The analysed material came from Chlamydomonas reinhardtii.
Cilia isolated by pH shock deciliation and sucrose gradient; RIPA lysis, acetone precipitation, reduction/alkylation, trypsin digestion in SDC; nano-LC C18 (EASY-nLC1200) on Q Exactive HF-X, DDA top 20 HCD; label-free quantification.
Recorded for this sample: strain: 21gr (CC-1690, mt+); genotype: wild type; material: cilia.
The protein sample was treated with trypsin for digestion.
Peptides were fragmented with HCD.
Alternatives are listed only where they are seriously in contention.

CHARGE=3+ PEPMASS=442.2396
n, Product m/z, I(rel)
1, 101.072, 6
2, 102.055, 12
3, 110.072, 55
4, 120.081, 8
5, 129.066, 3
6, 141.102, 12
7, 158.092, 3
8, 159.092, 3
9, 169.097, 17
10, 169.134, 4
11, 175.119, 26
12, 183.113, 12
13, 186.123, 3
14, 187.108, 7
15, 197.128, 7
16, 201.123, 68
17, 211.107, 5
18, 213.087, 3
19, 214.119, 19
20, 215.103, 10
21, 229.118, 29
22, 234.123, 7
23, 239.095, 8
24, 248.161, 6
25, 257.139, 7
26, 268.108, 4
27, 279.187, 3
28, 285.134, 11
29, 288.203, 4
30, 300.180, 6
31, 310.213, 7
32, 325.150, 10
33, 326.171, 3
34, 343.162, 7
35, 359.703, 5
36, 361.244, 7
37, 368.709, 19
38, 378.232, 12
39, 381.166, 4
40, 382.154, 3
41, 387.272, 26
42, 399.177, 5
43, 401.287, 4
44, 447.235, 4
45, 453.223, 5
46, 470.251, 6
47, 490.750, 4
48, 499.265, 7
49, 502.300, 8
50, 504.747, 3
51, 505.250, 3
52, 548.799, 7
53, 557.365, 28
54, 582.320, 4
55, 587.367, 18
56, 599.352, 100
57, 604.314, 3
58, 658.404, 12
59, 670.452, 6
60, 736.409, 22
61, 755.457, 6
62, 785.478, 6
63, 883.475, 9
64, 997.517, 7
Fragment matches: y1 +R (175.119), y3 +LV (387.272), y4 +D (502.300), y5 +P (599.352), y5^2+ (300.180), y6 +H (736.409), y6^2+ (368.709), y7 +F (883.475), y8 +N (997.517), y8^2+ (499.265), y9^2+ +V (548.799), b2 +VE (229.118), y1-NH3 (158.092), y5-NH3 (582.320), y6-H2O^2+ (359.703), y8-NH3^2+ (490.750), y10-H2O^2+ (604.314), b2-H2O (211.107), a2 (201.123), int VN-CO (186.123), int PD (213.087), int VN (214.119), int FH-CO (257.139), int FH (285.134), int EVN-H2O (325.150), int PDL (326.171), int EVN (343.162), int NFH (399.177), imm. E (102.055), imm. H (110.072), imm. F (120.081)
Sequences that fit:
- VEVNFHPDLVR | 99%
Modifications: none
Monoisotopic mass: 1323.6935 Da
Error: +2.6 ppm
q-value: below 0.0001
Order not shown by the fragments: V1-E2, L9-V10